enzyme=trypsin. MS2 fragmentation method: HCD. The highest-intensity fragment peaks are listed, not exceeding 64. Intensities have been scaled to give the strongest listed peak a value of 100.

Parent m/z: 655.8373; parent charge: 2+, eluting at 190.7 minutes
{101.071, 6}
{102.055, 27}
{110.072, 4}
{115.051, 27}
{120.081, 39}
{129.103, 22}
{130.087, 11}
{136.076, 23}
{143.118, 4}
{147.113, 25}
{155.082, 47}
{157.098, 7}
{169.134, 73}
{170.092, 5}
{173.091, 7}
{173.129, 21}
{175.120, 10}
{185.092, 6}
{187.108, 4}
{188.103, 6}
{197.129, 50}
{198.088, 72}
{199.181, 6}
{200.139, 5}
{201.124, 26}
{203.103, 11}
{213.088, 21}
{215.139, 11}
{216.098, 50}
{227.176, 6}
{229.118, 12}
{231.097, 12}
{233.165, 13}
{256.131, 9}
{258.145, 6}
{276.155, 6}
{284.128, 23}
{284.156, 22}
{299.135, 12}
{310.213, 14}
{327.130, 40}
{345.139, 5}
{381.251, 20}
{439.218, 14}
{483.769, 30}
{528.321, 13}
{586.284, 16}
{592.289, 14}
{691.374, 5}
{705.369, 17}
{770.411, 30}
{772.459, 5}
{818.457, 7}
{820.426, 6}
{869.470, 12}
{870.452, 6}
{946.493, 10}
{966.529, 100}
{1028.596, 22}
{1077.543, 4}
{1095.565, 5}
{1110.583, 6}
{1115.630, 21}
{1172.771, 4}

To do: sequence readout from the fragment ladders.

The precursor sits at m/z 655.8373 with charge 2+, so the neutral mass is 1309.660 Da.

Here is the y series, read from the C-terminus and starting from water plus a proton (19.018):
y1 147.113: +128.095 = K
y2 276.155: +129.042 = E
y3 439.218: +163.063 = Y
y4 586.284: +147.066 = F
y6 770.411: +184.127 = a gap that fits A + L/I (order open)
y7 869.470: +99.059 = V
y8 966.529: +97.059 = P
y9 1095.565: +129.036 = E
Beyond the last y ion, up to the whole peptide (MH+): 215.10 = a gap that fits N + T, or Q + S (order open)

b ladder, starting at 1.007 for a proton, read from the N-terminus:
b(n) 115.051: +114.044 = a mass that would fit N, or G + G
b(n) 216.098: +101.047 = T
b(n) 345.139: +129.041 = E

The steps fix (114.044 Da)TEPV(184.127 Da)FYEK, where a mass stands for residues that they leave open.

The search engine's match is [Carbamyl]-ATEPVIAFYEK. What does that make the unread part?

- [Carbamyl]-A: calculated 114.043, observed 114.044
- IA: calculated 184.121, observed 184.127
Total: 1309.655 Da calculated, 1309.660 Da from the precursor.

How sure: almost certain, 99%
Identified fragments:
  147.113 y(1) +K
  276.155 y(2) +E
  439.218 y(3) +Y
  586.284 y(4) +F
  770.411 y(6) +IA
  869.470 y(7) +V
  966.529 y(8) +P
  483.769 y(8)++
  1095.565 y(9) +E
  115.051 b(1) +[Carbamyl]-A
  216.098 b(2) +T
  345.139 b(3) +E
  129.103 y(1)-H2O
  130.087 y(1)-NH3
  258.145 y(2)-H2O
  1077.543 y(9)-H2O
  198.088 b(2)-H2O
  327.130 b(3)-H2O
  188.103 a(2)
  169.134 internal PV-CO
  197.129 internal PV
  203.103 internal TE-CO
  213.088 internal TE-H2O
  231.097 internal TE
  310.213 internal PVI
  381.251 internal PVIA
  528.321 internal PVIAF
  102.055 imm(E)
  120.081 imm(F)
  136.076 imm(Y)